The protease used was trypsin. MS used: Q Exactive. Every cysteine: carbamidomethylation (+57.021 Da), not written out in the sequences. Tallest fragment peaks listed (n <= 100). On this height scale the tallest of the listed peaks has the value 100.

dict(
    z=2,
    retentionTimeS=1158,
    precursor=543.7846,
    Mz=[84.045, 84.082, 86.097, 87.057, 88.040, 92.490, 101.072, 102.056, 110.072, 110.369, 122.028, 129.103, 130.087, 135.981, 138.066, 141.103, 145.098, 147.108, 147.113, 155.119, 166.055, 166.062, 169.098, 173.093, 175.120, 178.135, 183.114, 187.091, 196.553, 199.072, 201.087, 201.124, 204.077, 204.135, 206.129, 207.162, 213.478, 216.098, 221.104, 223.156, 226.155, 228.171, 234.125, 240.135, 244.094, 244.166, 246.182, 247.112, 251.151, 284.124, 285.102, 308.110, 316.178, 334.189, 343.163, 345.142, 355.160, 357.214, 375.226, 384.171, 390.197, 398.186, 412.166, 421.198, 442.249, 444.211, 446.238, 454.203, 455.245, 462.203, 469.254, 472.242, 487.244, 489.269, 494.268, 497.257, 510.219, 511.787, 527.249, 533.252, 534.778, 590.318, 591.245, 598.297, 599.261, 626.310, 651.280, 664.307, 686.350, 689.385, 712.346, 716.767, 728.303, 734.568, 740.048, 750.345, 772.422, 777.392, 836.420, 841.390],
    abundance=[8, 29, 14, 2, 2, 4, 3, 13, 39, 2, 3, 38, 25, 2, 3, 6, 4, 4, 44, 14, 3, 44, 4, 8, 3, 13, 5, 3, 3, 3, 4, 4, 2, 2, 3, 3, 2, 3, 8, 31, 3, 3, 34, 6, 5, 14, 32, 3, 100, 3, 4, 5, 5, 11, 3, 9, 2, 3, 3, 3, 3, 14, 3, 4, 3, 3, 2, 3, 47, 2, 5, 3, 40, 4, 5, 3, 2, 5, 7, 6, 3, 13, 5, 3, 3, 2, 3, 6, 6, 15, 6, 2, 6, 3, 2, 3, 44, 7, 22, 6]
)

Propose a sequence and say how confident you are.
LHM[Oxidation]VTNEVK [99%]

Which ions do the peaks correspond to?
  251.151 b2
  455.245 y8-CH4SO++
  772.422 y7-CH4SO
  147.113 y1
  487.244 y8++
  110.072 immonium H
  129.103 y1-H2O
  246.182 y2
  223.156 a2
  84.082 immonium K-NH3
  130.087 y1-NH3
  836.420 y7
  689.385 y6
  86.097 immonium L/I
  398.186 b3
  590.318 y5
  102.056 immonium E
  334.189 b3-CH4SO
  345.142 TNE internal
  84.045 immonium E-H2O
  777.392 b7-CH4SO
  712.346 b6
  841.390 b7
  511.787 precursor-CH4SO++
  183.114 VT-H2O internal
  244.094 NE internal
  489.269 y4
  421.198 b7++
  201.124 VT internal
  285.102 HM[Oxidation] internal
  444.211 VTNE internal
  497.257 b4
  384.171 HM[Oxidation]V internal
  216.098 TN internal
  534.778 precursor-H2O++
  357.214 y3-H2O
  228.171 y2-H2O
  343.163 NEV internal
  247.112 M[Oxidation]V internal
  472.242 y4-NH3
  375.226 y3
  87.057 immonium N
  462.203 M[Oxidation]VTN internal

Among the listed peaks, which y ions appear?
y1, y2, y3, y4, y5, y6, y7 and y8.